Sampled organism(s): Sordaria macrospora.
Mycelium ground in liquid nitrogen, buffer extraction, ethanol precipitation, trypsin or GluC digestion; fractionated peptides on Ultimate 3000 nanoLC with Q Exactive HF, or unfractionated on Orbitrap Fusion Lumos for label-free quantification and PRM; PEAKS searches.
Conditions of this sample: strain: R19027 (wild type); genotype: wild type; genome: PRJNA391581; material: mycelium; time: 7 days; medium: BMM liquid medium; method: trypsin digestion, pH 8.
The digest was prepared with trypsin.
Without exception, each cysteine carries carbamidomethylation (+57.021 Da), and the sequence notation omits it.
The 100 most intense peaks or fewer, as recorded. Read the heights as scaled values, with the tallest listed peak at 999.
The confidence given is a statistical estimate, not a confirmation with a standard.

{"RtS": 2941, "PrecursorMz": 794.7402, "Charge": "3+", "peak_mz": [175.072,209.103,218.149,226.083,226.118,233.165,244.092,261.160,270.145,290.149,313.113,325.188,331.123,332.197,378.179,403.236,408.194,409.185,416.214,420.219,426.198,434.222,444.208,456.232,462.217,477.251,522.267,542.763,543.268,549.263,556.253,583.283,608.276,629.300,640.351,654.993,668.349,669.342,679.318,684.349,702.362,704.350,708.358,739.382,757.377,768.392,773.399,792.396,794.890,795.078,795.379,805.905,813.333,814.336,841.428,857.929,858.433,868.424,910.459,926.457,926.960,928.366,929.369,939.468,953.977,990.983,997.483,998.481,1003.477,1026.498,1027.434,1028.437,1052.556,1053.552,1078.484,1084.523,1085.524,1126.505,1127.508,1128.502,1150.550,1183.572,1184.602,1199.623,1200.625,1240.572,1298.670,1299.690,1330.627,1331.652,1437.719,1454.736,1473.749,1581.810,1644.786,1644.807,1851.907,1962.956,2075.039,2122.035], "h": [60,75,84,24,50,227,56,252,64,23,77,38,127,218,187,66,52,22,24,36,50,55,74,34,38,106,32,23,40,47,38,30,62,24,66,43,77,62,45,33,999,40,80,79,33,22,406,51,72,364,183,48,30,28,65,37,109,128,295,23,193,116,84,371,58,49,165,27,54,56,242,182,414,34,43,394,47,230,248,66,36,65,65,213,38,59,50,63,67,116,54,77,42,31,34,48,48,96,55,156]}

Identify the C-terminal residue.
Lysine, K.

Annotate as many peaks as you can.
209.103: internal HA
218.149: y(2)
226.118: internal PQ
233.165: a(2)
261.160: b(2)
290.149: internal FAA
325.188: internal PQV
332.197: b(3)
378.179: y(3)
403.236: b(4)
426.198: b(8)-NH3 2+
477.251: y(4)
542.763: y(10) 2+
556.253: internal PQVCA
583.283: y(11)-H2O 2+
640.351: a(6)
668.349: b(6)
684.349: b(13)-H2O 2+
702.362: y(6)
739.382: b(7)
773.399: y(7)
857.929: y(16) 2+
868.424: b(8)
910.459: y(8)
926.457: y(17) 2+
939.468: b(9)
997.483: y(9)
998.481: y(9) isotope
1052.556: b(10)
1053.552: b(10) isotope
1084.523: y(10)
1085.524: y(10) isotope
1183.572: y(11)
1199.623: b(11)
1200.625: b(11) isotope
1298.670: b(12)
1330.627: y(12)
1454.736: b(14)-H2O
1851.907: y(17)
1962.956: y(18)-NH3
2122.035: y(20)

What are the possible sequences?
{"LFAAQHAEAIFVSSHAPQVCAK": 0.99}
Likely interfering peptide: SSSSIVVDDDYSWK (2+, m/z 794.36): b(2) 175.072, b(5) 462.217, y(6) 813.333, y(7) 928.366, y(8) 1027.434, y(9) 1126.505